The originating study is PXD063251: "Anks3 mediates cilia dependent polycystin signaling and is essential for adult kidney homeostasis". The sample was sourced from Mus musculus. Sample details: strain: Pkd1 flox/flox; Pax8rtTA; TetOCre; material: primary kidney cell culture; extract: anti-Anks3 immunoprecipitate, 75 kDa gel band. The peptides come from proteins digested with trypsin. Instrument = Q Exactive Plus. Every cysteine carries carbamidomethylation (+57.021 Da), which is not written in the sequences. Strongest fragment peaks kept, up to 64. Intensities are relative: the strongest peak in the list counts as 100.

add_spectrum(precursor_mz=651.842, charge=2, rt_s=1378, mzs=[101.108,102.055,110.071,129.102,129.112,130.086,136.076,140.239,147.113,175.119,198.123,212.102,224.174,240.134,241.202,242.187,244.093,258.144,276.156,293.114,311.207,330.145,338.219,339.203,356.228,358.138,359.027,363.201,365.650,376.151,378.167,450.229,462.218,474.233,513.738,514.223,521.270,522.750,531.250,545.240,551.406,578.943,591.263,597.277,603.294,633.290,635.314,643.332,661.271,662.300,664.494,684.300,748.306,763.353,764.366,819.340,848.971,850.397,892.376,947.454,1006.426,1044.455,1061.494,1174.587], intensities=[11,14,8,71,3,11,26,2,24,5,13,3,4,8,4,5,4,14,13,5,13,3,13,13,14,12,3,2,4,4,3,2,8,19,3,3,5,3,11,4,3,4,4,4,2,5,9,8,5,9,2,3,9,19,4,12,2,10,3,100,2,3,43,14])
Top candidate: KLNPSQNASTSR
Reliability: confident, 99%
Matched intensity: 45%
Neutral mass: 1301.669 Da
Stretches of unproven order: S5-Q6, T10-S11
Assignments: 101.108 -> a1; 129.112 -> immonium R; 175.119 -> y1; 212.102 -> internal-NP; 224.174 -> b2-H2O; 242.187 -> b2; 338.219 -> b3-H2O; 339.203 -> b3-NH3; 356.228 -> b3; 363.201 -> y3; 450.229 -> y4; 474.233 -> y9++; 521.270 -> y5; 531.250 -> y10++; 635.314 -> y6; 643.332 -> precursor-NH3++; 850.397 -> y8; 947.454 -> y9; 1044.455 -> y10-NH3; 1061.494 -> y10; 1174.587 -> y11
Likely also present: RM(ox)QNDSAENETAEGEEK, 3+, precursor 651.94. Ions: 147.113 -> y1; 276.156 -> y2; 462.218 -> y4; 591.263 -> y5; 661.271 -> b5; 662.300 -> y6; 748.306 -> b6; 763.353 -> y7; 819.340 -> b7